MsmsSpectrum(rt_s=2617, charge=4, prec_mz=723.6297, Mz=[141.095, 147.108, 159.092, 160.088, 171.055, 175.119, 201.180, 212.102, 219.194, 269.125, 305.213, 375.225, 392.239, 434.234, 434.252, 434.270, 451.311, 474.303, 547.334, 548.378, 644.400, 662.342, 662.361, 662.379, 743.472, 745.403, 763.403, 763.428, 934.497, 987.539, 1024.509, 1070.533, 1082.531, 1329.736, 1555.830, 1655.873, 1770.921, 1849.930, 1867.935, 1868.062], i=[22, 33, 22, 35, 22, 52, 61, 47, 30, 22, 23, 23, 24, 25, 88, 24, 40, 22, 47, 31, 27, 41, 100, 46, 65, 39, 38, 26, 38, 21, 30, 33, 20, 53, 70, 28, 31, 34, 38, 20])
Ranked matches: {"[iTRAQ8plex]-ELDTFNPNTPEWREDVGLVVTR": 0.90}
Mods: an iTRAQ 8-plex tag on the N-terminus | Theoretical neutral mass: 2890.4768 Da | Bond coverage: 14 of 21 | Species: Mus musculus | Neutral mass: 2890.490 Da | Stretches of unproven order: F5-N6, N8-T9, P10-E11, W12-R13, E14-D15, G17-L18, V20-T21
Assigned peaks: imm. W at 159.092 | y(1) at 175.119 | internal NP at 212.102 | tag ion at 305.213 | y(3) at 375.225 | b(1) at 434.252 | y(4) at 474.303 | b(2) at 547.334 | y(6) at 644.400 | b(3) at 662.361 | y(7) at 743.472 | b(4)-18 at 745.403 | b(4) at 763.403 | y(16)(2+) at 934.497 | y(9) at 987.539 | b(6) at 1024.509 | y(11) at 1329.736 | y(13) at 1555.830 | y(15) at 1770.921 | y(16)-18 at 1849.930 | y(16) at 1867.935

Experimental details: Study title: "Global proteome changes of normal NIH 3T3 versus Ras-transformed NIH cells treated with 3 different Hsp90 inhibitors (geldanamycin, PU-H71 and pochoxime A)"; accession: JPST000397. The sample is from Mus musculus. Conditions of this sample: material: cultured fibroblast cells; time: 24 h treatment; medium: DMEM with 10% fetal bovine serum; mixed in run: normal NIH-3T3 and Ras-transformed NIH-3T3 cells treated with vehicle (DMSO), geldanamycin, PU-H71 or pochoxime A. The enzyme used for digestion was trypsin. Run on TripleTOF 5600.